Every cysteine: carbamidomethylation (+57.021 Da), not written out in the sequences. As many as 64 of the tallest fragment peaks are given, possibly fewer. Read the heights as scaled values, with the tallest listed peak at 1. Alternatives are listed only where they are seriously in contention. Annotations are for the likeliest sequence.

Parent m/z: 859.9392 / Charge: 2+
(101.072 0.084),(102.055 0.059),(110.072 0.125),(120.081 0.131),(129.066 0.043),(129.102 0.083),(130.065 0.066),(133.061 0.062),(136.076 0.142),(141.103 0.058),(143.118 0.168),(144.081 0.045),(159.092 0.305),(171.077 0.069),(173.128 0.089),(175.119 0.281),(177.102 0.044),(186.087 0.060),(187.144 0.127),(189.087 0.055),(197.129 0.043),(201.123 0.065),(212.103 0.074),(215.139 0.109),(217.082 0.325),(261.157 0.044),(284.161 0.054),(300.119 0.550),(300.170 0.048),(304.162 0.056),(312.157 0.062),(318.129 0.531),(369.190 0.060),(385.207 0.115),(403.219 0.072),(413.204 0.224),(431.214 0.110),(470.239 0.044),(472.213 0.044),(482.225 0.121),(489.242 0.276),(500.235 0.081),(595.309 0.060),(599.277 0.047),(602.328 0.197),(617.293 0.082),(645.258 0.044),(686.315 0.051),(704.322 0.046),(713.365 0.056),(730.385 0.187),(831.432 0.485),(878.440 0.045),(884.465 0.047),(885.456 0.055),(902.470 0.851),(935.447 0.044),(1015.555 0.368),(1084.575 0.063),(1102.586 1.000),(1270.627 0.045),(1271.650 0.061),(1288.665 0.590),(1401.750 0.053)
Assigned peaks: {"y(10)": 1102.586, "y(8)": 902.470, "y(11)": 1288.665, "b(3)-H2O": 300.119, "b(3)": 318.129, "y(7)": 831.432, "y(9)": 1015.555, "b(2)": 217.082, "imm. W": 159.092, "y(1)": 175.119, "y(4)": 489.242, "b(4)-H2O": 413.204, "y(5)": 602.328, "y(6)": 730.385, "internal TL-CO": 187.144, "b(4)": 431.214, "internal TL": 215.139, "internal SI-CO": 173.128, "imm. Q": 101.072, "b(5)": 617.293, "a(4)": 403.219, "internal SI": 201.123, "y(10)-H2O": 1084.575, "y(11)-NH3": 1271.650, "internal GQ": 186.087, "imm. E": 102.055, "y(2)": 304.162, "a(2)": 189.087, "y(12)": 1401.750, "b(6)-H2O": 686.315, "internal LW": 300.170, "y(8)-H2O": 884.465, "b(5)-H2O": 599.277, "b(6)": 704.322, "b(12)-NH3": 1270.627, "y(4)-NH3": 472.213, "internal TL-H2O": 197.129}
Best match: TDTLWSIATQLGQER
Conf.: high
Alternative assignments: none close
Molecular formula: C74H119N21O26; Theoretical neutral mass: 1717.8635 Da; Mass error: +0.2 ppm; Matched intensity: 79%; Bonds covered: 12 of 14; Precursor neutral mass: 1717.864 Da

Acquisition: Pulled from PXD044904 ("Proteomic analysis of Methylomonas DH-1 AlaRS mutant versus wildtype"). The sample material stems from Methylomonas sp. Protease: trypsin. Note that the data were acquired on Q Exactive Plus with HCD fragmentation.